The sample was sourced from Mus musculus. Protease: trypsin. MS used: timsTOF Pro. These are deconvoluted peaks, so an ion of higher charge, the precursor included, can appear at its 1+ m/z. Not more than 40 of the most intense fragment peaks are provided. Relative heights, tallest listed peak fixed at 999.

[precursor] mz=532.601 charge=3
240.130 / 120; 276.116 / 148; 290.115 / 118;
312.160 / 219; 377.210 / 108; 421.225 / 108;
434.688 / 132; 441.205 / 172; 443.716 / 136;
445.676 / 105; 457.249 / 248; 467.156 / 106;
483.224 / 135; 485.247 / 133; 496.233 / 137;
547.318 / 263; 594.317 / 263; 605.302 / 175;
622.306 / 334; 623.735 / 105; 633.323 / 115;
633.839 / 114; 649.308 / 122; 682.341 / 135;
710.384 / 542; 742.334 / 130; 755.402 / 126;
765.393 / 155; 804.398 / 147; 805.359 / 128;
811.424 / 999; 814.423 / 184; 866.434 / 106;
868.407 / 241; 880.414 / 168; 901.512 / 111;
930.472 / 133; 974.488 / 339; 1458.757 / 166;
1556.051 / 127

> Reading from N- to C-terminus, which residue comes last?
R (arginine).

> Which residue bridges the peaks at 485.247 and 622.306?
Gap of 137.059 observed, consistent with residue mass 137.059 for histidine (H).

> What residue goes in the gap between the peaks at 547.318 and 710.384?
The separation is 163.066, consistent with tyrosine (Y) at residue mass 163.063.

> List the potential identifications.
- HSLFHYTYGITTR: 99%

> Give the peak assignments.
mz,ion
377.210,y3
443.716,b7++
457.249,a4
485.247,b4
547.318,y5
622.306,b5
710.384,y6
811.424,y7
868.407,b7-H2O
974.488,y8

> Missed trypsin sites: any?
No missed cleavages.

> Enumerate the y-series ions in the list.
y3, y5, y6, y7 and y8.

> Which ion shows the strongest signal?
m/z 811.424, ion y7, the last 7 residues (TYGITTR), charge 1+.

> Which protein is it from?
Calcium-independent phospholipase A2-gamma (Pnpla8, Q8K1N1), residues 185 to 197.